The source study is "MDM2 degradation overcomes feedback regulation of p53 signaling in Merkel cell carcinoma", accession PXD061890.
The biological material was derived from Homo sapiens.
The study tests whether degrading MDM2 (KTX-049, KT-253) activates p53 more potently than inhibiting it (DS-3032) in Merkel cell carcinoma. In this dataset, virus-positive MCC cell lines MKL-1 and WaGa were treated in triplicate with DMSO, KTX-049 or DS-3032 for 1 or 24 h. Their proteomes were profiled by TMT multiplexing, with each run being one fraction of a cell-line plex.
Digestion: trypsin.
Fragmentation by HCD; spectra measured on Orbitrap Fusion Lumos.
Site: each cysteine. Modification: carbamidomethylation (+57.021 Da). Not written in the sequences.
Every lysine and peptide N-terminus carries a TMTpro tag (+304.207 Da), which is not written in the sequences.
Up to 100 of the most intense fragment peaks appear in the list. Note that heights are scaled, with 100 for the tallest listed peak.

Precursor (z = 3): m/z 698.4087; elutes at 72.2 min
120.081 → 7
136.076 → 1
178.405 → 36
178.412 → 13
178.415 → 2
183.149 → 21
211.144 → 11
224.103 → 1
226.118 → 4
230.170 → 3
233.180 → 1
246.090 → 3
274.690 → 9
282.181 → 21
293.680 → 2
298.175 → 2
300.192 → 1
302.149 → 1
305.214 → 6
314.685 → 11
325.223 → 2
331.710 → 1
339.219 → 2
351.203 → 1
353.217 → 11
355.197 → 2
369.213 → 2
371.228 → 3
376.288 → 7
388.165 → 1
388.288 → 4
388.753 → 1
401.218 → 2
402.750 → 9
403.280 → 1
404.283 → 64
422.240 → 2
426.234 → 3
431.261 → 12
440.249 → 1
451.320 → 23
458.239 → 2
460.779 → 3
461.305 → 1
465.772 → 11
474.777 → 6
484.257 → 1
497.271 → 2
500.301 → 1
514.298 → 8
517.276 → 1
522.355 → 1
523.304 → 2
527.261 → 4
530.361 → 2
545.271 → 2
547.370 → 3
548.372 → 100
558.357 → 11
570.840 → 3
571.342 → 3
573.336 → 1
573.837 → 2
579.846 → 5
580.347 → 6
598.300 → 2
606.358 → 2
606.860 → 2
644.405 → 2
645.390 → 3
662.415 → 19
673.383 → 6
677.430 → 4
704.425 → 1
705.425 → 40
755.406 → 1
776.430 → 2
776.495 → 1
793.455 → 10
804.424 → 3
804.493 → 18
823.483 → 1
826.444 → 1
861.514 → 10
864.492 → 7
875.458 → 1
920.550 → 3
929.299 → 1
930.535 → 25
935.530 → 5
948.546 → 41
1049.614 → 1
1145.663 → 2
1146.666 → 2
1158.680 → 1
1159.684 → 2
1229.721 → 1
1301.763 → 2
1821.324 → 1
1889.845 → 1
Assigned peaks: 120.081: F immonium, 183.149: internal-PL-CO, 211.144: internal-PL, 246.090: internal-MN, 274.690: y2²⁺, 282.181: internal-PLA, 298.175: internal-SPL, 302.149: internal-PGF, 305.214: tag ion, 331.710: y3²⁺, 353.217: internal-PLAA, 355.197: internal-GSPL, 369.213: internal-SPLA, 376.288: a1, 388.165: internal-AAMN, 401.218: internal-PGFV, 404.283: b1, 451.320: y1, 458.239: internal-PGFVG, 484.257: internal-PLAAM, 530.361: a3, 545.271: internal-PGFVGS, 548.372: y2, 558.357: b3, 573.336: y8²⁺, 598.300: internal-PLAAMN, 644.405: y3-H2O, 645.390: y3-NH3, 662.415: y3, 677.430: a4, 705.425: b4, 776.430: y4-NH3, 776.495: a5, 793.455: y4, 804.493: b5, 861.514: b6, 864.492: y5, 920.550: a7, 930.535: b7-H2O, 935.530: y6, 948.546: b7, 1145.663: y8, 1146.666: y8 iso1, 1158.680: b9, 1229.721: b10
Leading candidate: VPGFVGSPLAAMNPK
ID confidence: confident, 99%
Lower-ranked matches: none
Elemental formula: C84[13C]14H159N19[15N]4O24S; Calculated monoisotopic mass: 2092.2000 Da; Precursor error: +2.0 ppm; Bond coverage: 12 of 14; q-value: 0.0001; From protein: Protein PAT1 homolog 1 (PATL1, Q86TB9); Location: 285-299; Precursor neutral mass: 2092.204 Da; Order taken from the database: P2-G3, P8-L9